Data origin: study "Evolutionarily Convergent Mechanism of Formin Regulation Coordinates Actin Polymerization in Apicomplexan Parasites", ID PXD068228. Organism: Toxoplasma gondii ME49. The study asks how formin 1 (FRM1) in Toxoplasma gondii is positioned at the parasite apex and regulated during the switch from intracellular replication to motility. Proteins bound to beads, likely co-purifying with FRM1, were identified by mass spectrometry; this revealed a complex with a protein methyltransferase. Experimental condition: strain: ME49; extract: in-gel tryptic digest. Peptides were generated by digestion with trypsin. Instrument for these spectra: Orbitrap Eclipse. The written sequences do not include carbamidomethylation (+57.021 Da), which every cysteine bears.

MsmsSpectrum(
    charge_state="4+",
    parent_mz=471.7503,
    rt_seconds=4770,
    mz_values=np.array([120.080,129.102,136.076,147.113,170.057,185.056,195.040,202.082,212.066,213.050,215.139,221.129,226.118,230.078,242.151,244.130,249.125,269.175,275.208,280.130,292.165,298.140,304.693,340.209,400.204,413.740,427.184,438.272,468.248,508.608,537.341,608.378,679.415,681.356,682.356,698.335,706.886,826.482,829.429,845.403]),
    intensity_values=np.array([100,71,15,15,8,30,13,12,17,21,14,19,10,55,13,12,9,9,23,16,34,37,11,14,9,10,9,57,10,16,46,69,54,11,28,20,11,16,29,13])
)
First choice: DNIEDKLETFAAVYKK
Certainty: 0.99
Other contenders: none close
Modifications: none; Theoretical neutral mass: 1882.9676 Da; Mass error: +2.4 ppm; Matched intensity: 70%; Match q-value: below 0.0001; Taxon: Toxoplasma gondii; Neutral mass: 1882.972 Da
Interpreted peaks: 120.080 (immonium F), 129.102 (y1-H2O), 608.378 (y5), 438.272 (y3), 230.078 (b2), 679.415 (y6), 537.341 (y4), 292.165 (int YK), 275.208 (y2), 213.050 (b2-NH3), 221.129 (int TF-CO), 212.066 (b2-H2O), 826.482 (y7), 147.113 (y1), 136.076 (immonium Y), 340.209 (y6++), 242.151 (int AAV), 244.130 (int DK), 202.082 (a2), 304.693 (y5++), 269.175 (y4++), 249.125 (int TF)